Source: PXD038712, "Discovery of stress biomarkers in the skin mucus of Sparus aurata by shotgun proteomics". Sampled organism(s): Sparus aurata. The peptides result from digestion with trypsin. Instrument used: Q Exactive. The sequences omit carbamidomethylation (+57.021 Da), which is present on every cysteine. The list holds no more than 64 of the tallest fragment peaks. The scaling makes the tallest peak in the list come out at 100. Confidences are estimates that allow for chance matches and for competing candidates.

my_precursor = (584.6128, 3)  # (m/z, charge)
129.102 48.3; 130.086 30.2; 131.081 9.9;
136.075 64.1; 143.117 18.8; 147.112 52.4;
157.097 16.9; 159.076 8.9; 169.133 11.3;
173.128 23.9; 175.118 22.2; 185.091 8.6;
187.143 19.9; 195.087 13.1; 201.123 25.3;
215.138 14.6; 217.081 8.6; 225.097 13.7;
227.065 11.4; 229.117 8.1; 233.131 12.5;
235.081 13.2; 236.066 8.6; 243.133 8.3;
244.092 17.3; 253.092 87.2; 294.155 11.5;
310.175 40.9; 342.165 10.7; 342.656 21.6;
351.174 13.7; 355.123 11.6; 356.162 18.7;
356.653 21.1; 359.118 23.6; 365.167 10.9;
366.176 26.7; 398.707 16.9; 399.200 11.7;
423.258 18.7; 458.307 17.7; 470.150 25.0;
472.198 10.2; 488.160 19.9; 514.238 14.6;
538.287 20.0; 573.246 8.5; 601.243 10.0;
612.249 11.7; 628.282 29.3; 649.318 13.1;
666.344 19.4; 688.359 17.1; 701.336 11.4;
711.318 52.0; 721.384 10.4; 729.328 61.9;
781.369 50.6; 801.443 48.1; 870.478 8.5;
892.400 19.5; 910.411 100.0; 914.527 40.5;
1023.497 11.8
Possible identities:
1. VGHGYNTLEDQDLYK, very high, 99%
Molecular formula: C77H114N20O27
Mass error: +0.2 ppm
Matched intensity: 61%
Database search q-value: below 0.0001
From protein: Adenosine deaminase (ADA, A0A671UZQ4)
Taxon: Sparus aurata
Fragment annotation: [(147.112, "y1"), (310.175, "y2"), (423.258, "y3"), (538.287, "y4"), (666.344, "y5"), (781.369, "y6"), (910.411, "y7"), (1023.497, "y8"), (157.097, "b2"), (294.155, "b3"), (351.174, "b4"), (514.238, "b5"), (628.282, "b6"), (729.328, "b7"), (365.167, "b7++"), (130.086, "y1-NH3"), (649.318, "y5-NH3"), (892.400, "y7-H2O"), (711.318, "b7-H2O"), (356.162, "b7-H2O++"), (356.653, "b7-NH3++"), (129.102, "a2"), (701.336, "a7"), (187.143, "internal TL-CO"), (195.087, "internal GH"), (201.123, "internal DL-CO"), (215.138, "internal TL"), (229.117, "internal DL"), (243.133, "internal LE"), (244.092, "internal DQ"), (359.118, "internal DQD"), (488.160, "internal EDQD"), (136.075, "Imm-Y")]